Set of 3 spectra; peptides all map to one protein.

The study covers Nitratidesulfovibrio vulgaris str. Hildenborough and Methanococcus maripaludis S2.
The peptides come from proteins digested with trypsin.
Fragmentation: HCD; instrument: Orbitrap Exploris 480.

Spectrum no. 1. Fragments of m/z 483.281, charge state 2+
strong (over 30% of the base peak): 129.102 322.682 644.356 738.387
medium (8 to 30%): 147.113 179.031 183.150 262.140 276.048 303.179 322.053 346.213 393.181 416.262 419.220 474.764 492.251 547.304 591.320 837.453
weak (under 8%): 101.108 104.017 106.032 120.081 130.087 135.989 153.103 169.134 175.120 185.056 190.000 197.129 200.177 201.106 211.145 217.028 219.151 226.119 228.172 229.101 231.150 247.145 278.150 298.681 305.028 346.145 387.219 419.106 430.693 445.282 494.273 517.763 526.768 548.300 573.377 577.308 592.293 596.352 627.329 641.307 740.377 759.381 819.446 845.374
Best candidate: KVFVVMDK - confident
Fragment assignments:
* 147.113 = y1
* 262.140 = y2
* 393.181 = y3
* 492.251 = y4
* 591.320 = y5
* 738.387 = y6
* 837.453 = y7
* 228.172 = b2
* 573.377 = b5
* 819.446 = b7
* 129.102 = y1-18
* 130.087 = y1-17
* 211.145 = b2-17
* 101.108 = a1
* 200.177 = a2
* 474.764 = parent-17^2+
* 346.145 = internal VMD
* 346.213 = internal VFV
* 445.282 = internal VFVV
* 120.081 = imm F
Likely co-fragmented peptide: GAPVM[Oxidation]AFTR/2 at m/z 483.25, with y1 175.120, b3 226.119, y4 494.273, y5 641.307, y6 740.377

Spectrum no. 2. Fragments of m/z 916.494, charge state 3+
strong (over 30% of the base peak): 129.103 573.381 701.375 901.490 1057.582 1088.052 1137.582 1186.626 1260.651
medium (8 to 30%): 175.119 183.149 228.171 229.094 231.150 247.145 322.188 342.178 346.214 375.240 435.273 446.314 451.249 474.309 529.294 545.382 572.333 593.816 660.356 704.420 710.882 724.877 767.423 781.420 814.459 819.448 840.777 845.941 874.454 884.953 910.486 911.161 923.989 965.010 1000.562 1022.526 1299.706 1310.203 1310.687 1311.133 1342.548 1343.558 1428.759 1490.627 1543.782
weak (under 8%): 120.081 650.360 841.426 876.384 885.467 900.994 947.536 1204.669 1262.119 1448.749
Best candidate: KVFVVMDKSGIDEIEGVSIEHLFR - confident
Fragment assignments:
* 175.119 = y1
* 322.188 = y2
* 435.273 = y3
* 572.333 = y4
* 701.375 = y5
* 814.459 = y6
* 901.490 = y7
* 451.249 = y7^2+
* 1000.562 = y8
* 1057.582 = y9
* 529.294 = y9^2+
* 1186.626 = y10
* 593.816 = y10^2+
* 1299.706 = y11
* 650.360 = y11^2+
* 1428.759 = y12
* 1543.782 = y13
* 965.010 = y17^2+
* 1022.526 = y18^2+
* 1088.052 = y19^2+
* 1137.582 = y20^2+
* 1260.651 = y22^2+
* 228.171 = b2
* 375.240 = b3
* 474.309 = b4
* 573.381 = b5
* 704.420 = b6
* 819.448 = b7
* 947.536 = b8
* 1204.669 = b11
* 660.356 = b12^2+
* 1448.749 = b13
* 724.877 = b13^2+
* 781.420 = b14^2+
* 845.941 = b15^2+
* 874.454 = b16^2+
* 923.989 = b17^2+
* 446.314 = a4
* 545.382 = a5
* 910.486 = parent-18^3+
* 247.145 = internal VF
* 346.214 = internal VFV
* 120.081 = imm F

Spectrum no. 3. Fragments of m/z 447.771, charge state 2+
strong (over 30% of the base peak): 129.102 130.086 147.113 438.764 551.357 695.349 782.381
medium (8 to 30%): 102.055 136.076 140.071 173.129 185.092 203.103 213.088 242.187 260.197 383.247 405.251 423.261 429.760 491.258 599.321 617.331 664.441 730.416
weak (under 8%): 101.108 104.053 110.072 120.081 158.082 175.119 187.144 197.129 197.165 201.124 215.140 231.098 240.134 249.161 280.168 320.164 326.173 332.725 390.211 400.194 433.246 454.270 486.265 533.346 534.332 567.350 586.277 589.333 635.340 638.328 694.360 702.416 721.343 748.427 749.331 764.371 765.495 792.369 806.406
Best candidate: ETIKYLK - confident
Fragment assignments:
* 147.113 = y1
* 260.197 = y2
* 423.261 = y3
* 551.357 = y4
* 664.441 = y5
* 332.725 = y5^2+
* 765.495 = y6
* 383.247 = y6^2+
* 231.098 = b2
* 635.340 = b5
* 748.427 = b6
* 129.102 = y1-18
* 130.086 = y1-17
* 242.187 = y2-18
* 405.251 = y3-18
* 533.346 = y4-18
* 534.332 = y4-17
* 213.088 = b2-18
* 326.173 = b3-18
* 454.270 = b4-18
* 617.331 = b5-18
* 730.416 = b6-18
* 102.055 = a1
* 203.103 = a2
* 438.764 = parent-18^2+
* 187.144 = internal TI-28
* 197.129 = internal TI-18
* 215.140 = internal TI
* 101.108 = imm K
* 136.076 = imm Y

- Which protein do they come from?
  Transcriptional regulator GfcR (gfcR, Q6M139, Methanococcus maripaludis).

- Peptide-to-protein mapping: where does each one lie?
  ETIKYLK (161-167), KVFVVMDK (174-181), KVFVVMDKSGIDEIEGVSIEHLFR (174-197).

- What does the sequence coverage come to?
  They account for 31 of the protein's 205 residues (15%).